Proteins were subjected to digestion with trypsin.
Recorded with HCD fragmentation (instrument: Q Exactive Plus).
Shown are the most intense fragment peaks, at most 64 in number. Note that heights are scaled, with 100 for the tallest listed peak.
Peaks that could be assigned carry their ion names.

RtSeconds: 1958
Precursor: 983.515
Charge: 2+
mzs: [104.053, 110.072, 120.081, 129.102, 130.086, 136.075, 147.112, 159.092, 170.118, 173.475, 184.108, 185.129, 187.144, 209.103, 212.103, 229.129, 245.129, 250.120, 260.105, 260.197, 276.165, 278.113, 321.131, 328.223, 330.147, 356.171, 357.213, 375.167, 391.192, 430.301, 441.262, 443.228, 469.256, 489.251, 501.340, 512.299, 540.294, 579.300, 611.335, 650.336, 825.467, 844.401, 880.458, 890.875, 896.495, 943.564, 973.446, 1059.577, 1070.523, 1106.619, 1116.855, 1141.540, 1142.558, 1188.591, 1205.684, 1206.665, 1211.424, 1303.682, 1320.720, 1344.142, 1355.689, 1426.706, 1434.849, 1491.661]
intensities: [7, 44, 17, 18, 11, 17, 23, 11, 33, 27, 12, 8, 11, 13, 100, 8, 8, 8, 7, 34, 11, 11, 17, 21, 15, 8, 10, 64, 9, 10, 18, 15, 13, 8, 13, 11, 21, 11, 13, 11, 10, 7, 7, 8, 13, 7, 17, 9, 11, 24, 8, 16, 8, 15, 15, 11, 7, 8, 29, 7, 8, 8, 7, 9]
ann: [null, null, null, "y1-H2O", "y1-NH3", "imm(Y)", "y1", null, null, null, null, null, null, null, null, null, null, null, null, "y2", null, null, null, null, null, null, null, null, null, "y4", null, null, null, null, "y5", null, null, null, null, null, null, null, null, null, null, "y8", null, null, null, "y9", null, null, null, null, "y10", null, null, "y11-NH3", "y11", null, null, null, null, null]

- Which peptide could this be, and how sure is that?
  SAPNYLDVYNNK[hydroxyisobutyryl]AAVLK (0.90)

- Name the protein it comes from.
  Protein phosphatase 3 catalytic subunit alpha (Ppp3ca, P63328), residues 307 to 323; the same sequence is also encoded elsewhere (other genes: 2).

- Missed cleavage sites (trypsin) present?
  It has none.